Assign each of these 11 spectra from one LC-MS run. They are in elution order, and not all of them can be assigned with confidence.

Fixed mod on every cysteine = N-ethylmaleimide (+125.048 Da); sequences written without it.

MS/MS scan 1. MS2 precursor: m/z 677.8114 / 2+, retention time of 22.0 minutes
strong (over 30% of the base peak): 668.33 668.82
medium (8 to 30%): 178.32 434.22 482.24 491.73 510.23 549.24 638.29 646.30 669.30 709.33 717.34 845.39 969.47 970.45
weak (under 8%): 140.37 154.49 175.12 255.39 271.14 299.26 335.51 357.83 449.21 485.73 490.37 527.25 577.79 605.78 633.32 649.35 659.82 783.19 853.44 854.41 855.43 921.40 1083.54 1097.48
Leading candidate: GSIDHQAPDMQR (confident)
Formula: C54H87N19O20S; Calculated mass: 1353.6095 Da; Precursor mass error: -1.0 ppm; Share of listed intensity explained: 39%; Specificity: one end was not made by the enzyme
Fragment ions: 175.12: y(1) | 434.22: y(3) | 482.24: a(5) | 491.73: y(8)++ | 510.23: b(5) | 549.24: y(4) | 605.78: y(10)++ | 638.29: b(6) | 646.30: y(5) | 669.30: prec-NH3++ | 709.33: b(7) | 717.34: y(6) | 845.39: y(7) | 921.40: b(9) | 1097.48: y(9)

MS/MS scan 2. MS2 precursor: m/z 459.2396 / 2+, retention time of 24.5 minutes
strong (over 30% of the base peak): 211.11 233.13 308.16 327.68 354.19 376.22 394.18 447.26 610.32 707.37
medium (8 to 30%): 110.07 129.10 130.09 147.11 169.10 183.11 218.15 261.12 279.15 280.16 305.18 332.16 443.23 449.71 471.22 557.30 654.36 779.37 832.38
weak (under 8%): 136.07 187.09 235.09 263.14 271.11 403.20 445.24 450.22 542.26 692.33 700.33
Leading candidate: LN[Ammonia-loss]PYAASAK (likely)
Fragment ions: 129.10: y(1)-H2O | 130.09: y(1)-NH3 | 136.07: imm(Y) | 147.11: y(1) | 183.11: a(2) | 211.11: b(2) | 218.15: y(2) | 233.13: int PY-CO | 261.12: int PY | 280.16: a(3) | 305.18: y(3) | 308.16: b(3) | 332.16: int PYA | 354.19: y(7)++ | 376.22: y(4) | 394.18: y(8)-NH3++ | 403.20: int PYAA | 443.23: a(4) | 447.26: y(5) | 471.22: b(4) | 542.26: b(5) | 610.32: y(6) | 700.33: b(7) | 707.37: y(7)

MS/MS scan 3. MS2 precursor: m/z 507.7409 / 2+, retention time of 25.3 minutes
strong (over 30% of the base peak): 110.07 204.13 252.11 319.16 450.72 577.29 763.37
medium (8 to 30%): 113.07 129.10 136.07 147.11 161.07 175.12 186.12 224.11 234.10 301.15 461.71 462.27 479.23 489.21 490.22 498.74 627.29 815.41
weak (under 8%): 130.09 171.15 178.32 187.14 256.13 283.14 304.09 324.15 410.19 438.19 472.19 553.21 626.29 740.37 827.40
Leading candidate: GGHWDSTVR (confident)
Formula: C43H63N15O14; Calculated mass: 1013.4679 Da; Precursor mass error: -0.6 ppm; Share of listed intensity explained: 55%; Specificity: one end was not made by the enzyme
Fragment ions: 110.07: imm(H) | 175.12: y(1) | 224.11: a(3) | 234.10: b(3)-H2O | 252.11: b(3) | 324.15: int HW | 410.19: a(4) | 438.19: b(4) | 450.72: y(7)++ | 462.27: y(4) | 479.23: y(8)++ | 498.74: prec-H2O++ | 553.21: b(5) | 577.29: y(5) | 763.37: y(6)

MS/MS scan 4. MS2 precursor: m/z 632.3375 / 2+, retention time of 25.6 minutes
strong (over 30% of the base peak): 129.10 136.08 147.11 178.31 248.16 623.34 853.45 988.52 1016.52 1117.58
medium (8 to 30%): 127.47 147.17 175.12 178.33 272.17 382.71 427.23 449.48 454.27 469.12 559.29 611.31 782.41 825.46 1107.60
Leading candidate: RLPSPSSGAYTK (probable)
Formula: C55H90N16O18; Calculated mass: 1262.6619 Da; Precursor mass error: -1.1 ppm; Share of listed intensity explained: 77%; Specificity: one end was not made by the enzyme
Fragment ions: 129.10: y(1)-H2O | 136.08: imm(Y) | 147.11: y(1) | 248.16: y(2) | 382.71: b(8)-H2O++ | 427.23: b(9)++ | 454.27: b(4) | 559.29: b(11)++ | 623.34: prec-H2O++ | 782.41: b(8) | 825.46: a(9) | 853.45: b(9) | 988.52: a(10) | 1016.52: b(10) | 1117.58: b(11)

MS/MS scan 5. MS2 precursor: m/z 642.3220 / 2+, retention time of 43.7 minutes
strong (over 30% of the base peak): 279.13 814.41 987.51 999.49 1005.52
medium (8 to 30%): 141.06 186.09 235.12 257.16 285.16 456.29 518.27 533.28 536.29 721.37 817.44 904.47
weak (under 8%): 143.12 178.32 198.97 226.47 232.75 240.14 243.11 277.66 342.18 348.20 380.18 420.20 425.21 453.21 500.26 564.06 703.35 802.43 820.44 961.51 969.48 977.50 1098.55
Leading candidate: GGAVGQPHISTPY (confident)
Formula: C57H86N16O18; Calculated mass: 1282.6306 Da; Precursor mass error: -0.9 ppm; Share of listed intensity explained: 75%; Specificity: one end was not made by the enzyme
Fragment ions: 186.09: b(3) | 235.12: int PH | 257.16: a(4) | 279.13: y(2) | 285.16: b(4) | 342.18: b(5) | 348.20: int PHI | 380.18: y(3) | 420.20: int GQPH | 453.21: b(6)-NH3 | 536.29: int PHIST | 814.41: y(7) | 817.44: b(9) | 904.47: b(10) | 987.51: b(11)-H2O | 999.49: y(9) | 1005.52: b(11) | 1098.55: y(10)

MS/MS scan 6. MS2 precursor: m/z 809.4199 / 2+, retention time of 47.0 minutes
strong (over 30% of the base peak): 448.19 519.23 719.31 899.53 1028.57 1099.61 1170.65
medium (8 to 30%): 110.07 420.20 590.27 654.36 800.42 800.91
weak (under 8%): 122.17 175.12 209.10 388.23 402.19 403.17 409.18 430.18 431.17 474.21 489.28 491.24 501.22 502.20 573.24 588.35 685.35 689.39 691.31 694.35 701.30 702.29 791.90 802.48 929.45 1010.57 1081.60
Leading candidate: VN[Ammonia-loss]NHAAEPITVTNVR (unlikely); alternatively VNN[Ammonia-loss]HAAEPITVTNVR (unlikely)
The doubt is over which residue is modified.
Fragment ions, assuming the first: 110.07: imm(H) | 175.12: y(1) | 209.10: int HA | 388.23: y(3) | 409.18: int HAAE | 420.20: a(4) | 430.18: b(4)-H2O | 431.17: b(4)-NH3 | 448.19: b(4) | 489.28: y(4) | 491.24: a(5) | 501.22: b(5)-H2O | 502.20: b(5)-NH3 | 519.23: b(5) | 573.24: b(6)-NH3 | 588.35: y(5) | 590.27: b(6) | 654.36: y(12)++ | 689.39: y(6) | 691.31: a(7) | 701.30: b(7)-H2O | 702.29: b(7)-NH3 | 719.31: b(7) | 800.42: prec-H2O++ | 800.91: prec-NH3++ | 802.48: y(7) | 899.53: y(8) | 929.45: b(9) | 1010.57: y(9)-H2O | 1028.57: y(9) | 1081.60: y(10)-H2O | 1099.61: y(10) | 1170.65: y(11)

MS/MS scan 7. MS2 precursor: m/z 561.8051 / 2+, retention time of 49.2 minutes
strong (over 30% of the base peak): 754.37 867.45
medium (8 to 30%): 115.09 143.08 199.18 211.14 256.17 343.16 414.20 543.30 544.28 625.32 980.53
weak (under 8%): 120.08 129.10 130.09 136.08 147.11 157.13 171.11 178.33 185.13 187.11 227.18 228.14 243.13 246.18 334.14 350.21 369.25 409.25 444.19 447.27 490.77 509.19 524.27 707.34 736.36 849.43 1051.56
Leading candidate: AAILETDYVK (confident)
Formula: C51H83N11O17; Calculated mass: 1121.5968 Da; Precursor mass error: -1.1 ppm; Share of listed intensity explained: 80%; Specificity: one end was not made by the enzyme
Fragment ions: 115.09: a(2) | 129.10: y(1)-H2O | 130.09: y(1)-NH3 | 136.08: imm(Y) | 143.08: b(2) | 147.11: y(1) | 157.13: int AI-CO | 185.13: int AI | 199.18: int IL-CO | 227.18: int IL | 243.13: int LE | 246.18: y(2) | 256.17: b(3) | 369.25: b(4) | 409.25: y(3) | 490.77: y(8)++ | 509.19: int ETDY | 524.27: y(4) | 625.32: y(5) | 736.36: y(6)-H2O | 754.37: y(6) | 849.43: y(7)-H2O | 867.45: y(7) | 980.53: y(8) | 1051.56: y(9)

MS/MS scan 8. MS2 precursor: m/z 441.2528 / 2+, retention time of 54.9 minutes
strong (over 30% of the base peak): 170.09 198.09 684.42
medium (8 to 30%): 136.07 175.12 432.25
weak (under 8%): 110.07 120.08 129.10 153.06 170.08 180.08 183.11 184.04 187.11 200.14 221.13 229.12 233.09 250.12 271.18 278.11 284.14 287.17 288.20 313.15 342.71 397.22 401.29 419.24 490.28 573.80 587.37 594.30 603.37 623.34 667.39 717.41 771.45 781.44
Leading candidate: QS[Dehydrated]PWLLR (likely)
Fragment ions: 170.09: a(2) | 175.12: y(1) | 180.08: b(2)-H2O | 198.09: b(2) | 271.18: y(2)-NH3 | 278.11: b(3)-NH3 | 284.14: int PW | 288.20: y(2) | 342.71: y(5)++ | 397.22: int PWL | 401.29: y(3) | 432.25: prec-H2O++ | 587.37: y(4) | 594.30: b(5) | 667.39: y(5)-NH3 | 684.42: y(5)

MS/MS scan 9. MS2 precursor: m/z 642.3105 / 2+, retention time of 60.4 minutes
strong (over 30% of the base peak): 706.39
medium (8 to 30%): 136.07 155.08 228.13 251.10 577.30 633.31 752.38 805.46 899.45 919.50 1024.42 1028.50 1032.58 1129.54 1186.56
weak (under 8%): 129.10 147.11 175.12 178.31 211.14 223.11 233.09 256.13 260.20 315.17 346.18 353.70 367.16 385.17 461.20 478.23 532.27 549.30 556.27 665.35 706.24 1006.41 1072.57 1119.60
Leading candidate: PGTEFSFEEIK (confident)
Formula: C59H86N12O20; Calculated mass: 1282.6081 Da; Precursor mass error: -1.3 ppm; Share of listed intensity explained: 43%
Fragment ions: 129.10: y(1)-H2O | 147.11: y(1) | 155.08: b(2) | 228.13: a(3) | 256.13: b(3) | 260.20: y(2) | 367.16: b(4)-H2O | 385.17: b(4) | 556.27: y(9)-H2O++ | 633.31: prec-H2O++ | 665.35: y(5) | 752.38: y(6) | 899.45: y(7) | 1006.41: b(9)-H2O | 1024.42: b(9) | 1028.50: y(8) | 1129.54: y(9) | 1186.56: y(10)

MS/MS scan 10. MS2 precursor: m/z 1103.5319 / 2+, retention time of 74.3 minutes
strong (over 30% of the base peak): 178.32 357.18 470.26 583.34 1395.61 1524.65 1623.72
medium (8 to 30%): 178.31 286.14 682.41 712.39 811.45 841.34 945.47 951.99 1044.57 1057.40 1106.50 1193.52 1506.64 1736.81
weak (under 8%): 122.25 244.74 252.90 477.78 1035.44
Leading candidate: DVAALIVEPIQSEGGDNHASPS (probable)
Formula: C93H148N26O36; Calculated mass: 2205.0550 Da; Precursor mass error: -2.6 ppm; Share of listed intensity explained: 71%; Specificity: one end was not made by the enzyme
Fragment ions: 286.14: b(3) | 357.18: b(4) | 470.26: b(5) | 583.34: b(6) | 682.41: b(7) | 811.45: b(8) | 841.34: y(9) | 1395.61: y(14) | 1506.64: y(15)-H2O | 1524.65: y(15) | 1623.72: y(16) | 1736.81: y(17)

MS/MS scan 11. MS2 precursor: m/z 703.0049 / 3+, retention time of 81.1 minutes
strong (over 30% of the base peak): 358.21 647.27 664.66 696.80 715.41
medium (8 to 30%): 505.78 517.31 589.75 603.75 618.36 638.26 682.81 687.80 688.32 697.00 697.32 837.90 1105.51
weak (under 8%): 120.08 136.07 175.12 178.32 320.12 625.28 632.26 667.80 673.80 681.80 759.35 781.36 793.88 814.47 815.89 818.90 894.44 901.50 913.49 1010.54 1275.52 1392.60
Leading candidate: DGFLLGAETTYSVPTGAITR plus a calcium ion in place of two protons (+37.947 Da), site not determined (possible)
Fragment ions: 120.08: imm(F) | 136.07: imm(Y) | 175.12: y(1) | 320.12: b(3) | 358.21: y(7)++ | 517.31: y(5) | 618.36: y(6) | 664.66: y(19)+++ | 697.00: prec-H2O+++ | 697.32: prec-NH3+++ | 715.41: y(7) | 781.36: y(15)++ | 814.47: y(8) | 837.90: y(16)++ | 894.44: y(17)++ | 901.50: y(9) | 1275.52: b(12)-H2O | 1392.60: b(13)

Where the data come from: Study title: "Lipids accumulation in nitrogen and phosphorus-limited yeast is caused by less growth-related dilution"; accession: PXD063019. Species in the dataset: Yarrowia lipolytica and Rhodotorula toruloides. Sample conditions: strain: IFO0880; material: cells; method: label-free data-dependent acquisition, Orbitrap Fusion Lumos. The protease here was trypsin. Fragmentation used: HCD.